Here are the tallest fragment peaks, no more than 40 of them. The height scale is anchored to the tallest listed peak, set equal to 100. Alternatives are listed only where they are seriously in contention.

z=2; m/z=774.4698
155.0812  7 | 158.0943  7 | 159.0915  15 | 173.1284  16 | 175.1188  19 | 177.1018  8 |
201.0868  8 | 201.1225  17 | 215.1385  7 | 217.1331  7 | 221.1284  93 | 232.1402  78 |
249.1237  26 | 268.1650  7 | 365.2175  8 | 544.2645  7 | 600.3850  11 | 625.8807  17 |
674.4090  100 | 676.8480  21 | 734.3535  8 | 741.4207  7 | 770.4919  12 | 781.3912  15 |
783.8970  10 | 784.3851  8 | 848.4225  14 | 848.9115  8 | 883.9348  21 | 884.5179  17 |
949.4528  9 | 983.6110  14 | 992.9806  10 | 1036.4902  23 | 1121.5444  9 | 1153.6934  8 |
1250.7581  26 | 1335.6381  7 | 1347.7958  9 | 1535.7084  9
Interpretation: SIPPGLVNGLALQLR
Reliability: almost certain, 99%
Modifications: none; Chemical formula: C70H122N20O19; Theoretical neutral mass: 1546.9195 Da; Error: +3.6 ppm; Cleavages seen: 8 of 14; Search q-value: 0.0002; From protein: BH3-interacting domain death agonist (BID, P55957); Protein positions: 100-114; Organism: Homo sapiens; Observed mass: 1546.925 Da; Order not shown by the fragments: S1-I2, G5-L6, G9-L10, A11-L14
Marked peaks: 175.1188 = y1, 600.3850 = y5, 770.4919 = y7, 884.5179 = y8, 983.6110 = y9, 1153.6934 = y11, 1250.7581 = y12, 625.8807 = y12^2+, 1347.7958 = y13, 674.4090 = y13^2+, 201.1225 = b2, 158.0943 = y1-17, 173.1284 = a2, 268.1650 = int(PGL), 365.2175 = int(IPPG)

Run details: The sample is from Homo sapiens. enzyme=trypsin. Acquired on Q Exactive HF.